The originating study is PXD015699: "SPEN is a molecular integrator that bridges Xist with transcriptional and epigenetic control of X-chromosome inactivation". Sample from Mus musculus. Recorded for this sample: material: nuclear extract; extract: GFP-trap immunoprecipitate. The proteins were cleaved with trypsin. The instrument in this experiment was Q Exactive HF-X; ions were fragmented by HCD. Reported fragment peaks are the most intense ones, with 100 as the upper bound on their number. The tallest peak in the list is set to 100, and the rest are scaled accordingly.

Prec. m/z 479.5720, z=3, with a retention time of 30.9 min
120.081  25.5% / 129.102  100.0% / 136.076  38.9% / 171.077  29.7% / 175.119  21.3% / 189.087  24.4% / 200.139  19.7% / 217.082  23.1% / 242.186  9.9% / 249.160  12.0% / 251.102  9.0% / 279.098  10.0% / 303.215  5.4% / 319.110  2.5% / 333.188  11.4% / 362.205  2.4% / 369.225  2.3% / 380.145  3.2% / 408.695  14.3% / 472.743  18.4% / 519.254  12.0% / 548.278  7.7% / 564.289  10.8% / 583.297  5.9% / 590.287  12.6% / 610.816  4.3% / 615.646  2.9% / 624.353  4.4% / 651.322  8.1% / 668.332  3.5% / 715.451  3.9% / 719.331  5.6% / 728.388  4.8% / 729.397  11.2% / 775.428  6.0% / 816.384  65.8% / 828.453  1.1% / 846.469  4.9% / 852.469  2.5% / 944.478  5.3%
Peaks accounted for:
175.119,y1
333.188,y3
519.254,y5
590.287,y6
719.331,y7
816.384,y8
408.695,y8(2+)
944.478,y9
472.743,y9(2+)
610.816,y11(2+)
668.332,y12(2+)
217.082,b2
380.145,b3
189.087,a2
242.186,int(LK)
251.102,int(DY-CO)
279.098,int(DY)
136.076,imm(Y)
Plausible peptides:
#1 TDYLKPEAGETGR: 99%
Molecular formula: C61H97N17O23; Error: -0.1 ppm; Intensity explained: 52%; Backbone bonds with an ion: 10 of 12; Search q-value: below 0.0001; From protein: Probable JmjC domain-containing histone demethylation protein 2C (Jmjd1c, Q69ZK6); Observed mass: 1435.694 Da; Order not shown by the fragments: G9-E10, T11-G12